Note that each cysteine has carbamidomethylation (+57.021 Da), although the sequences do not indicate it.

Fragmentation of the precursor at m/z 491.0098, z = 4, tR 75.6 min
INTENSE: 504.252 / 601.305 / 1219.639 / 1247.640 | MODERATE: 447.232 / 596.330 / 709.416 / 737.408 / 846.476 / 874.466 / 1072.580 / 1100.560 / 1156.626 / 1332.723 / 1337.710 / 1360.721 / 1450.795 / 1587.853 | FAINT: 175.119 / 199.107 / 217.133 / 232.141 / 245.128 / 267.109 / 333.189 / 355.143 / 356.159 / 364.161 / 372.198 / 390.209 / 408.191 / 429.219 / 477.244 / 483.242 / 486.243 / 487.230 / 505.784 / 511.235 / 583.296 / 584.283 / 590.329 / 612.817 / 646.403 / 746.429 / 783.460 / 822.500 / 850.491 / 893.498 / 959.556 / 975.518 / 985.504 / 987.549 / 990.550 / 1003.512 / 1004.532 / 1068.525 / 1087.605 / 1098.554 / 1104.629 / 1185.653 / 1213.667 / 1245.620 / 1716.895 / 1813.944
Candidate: FPEHLLRPPCLPGGGTGR (near certain)
Formula: C87H137N27O23S
Intensity explained: 70%
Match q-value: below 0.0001
Residues whose order the peaks leave open: none
Matched peaks:
- 175.119: y1
- 217.133: a2
- 232.141: y2
- 245.128: b2
- 267.109: int EH
- 333.189: y3
- 355.143: int PPC
- 356.159: b3-H2O
- 364.161: int PEH
- 372.198: y4-H2O
- 390.209: y4
- 429.219: y5-H2O
- 447.232: y5
- 477.244: int PEHL
- 486.243: y10 2+
- 487.230: y6-NH3
- 504.252: y6
- 511.235: b4
- 583.296: y7-H2O
- 584.283: y7-NH3
- 590.329: int PEHLL
- 601.305: y7
- 612.817: y12 2+
- 746.429: int PEHLLR
- 893.498: b7
- 990.550: b8
- 1068.525: y11
- 1087.605: b9
- 1219.639: a10
- 1247.640: b10
- 1332.723: a11
- 1337.710: y13
- 1360.721: b11
- 1450.795: y14
- 1587.853: y15
- 1716.895: y16
- 1813.944: y17

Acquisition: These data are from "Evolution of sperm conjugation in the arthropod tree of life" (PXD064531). Sample conditions: organism: Cuerna striata; material: spermatostyles (pooled from several males); extract: SDS-PAGE gel slice, in-gel tryptic digest; fraction: gel slice 4. The protease used was trypsin. MS used: Orbitrap Fusion Lumos.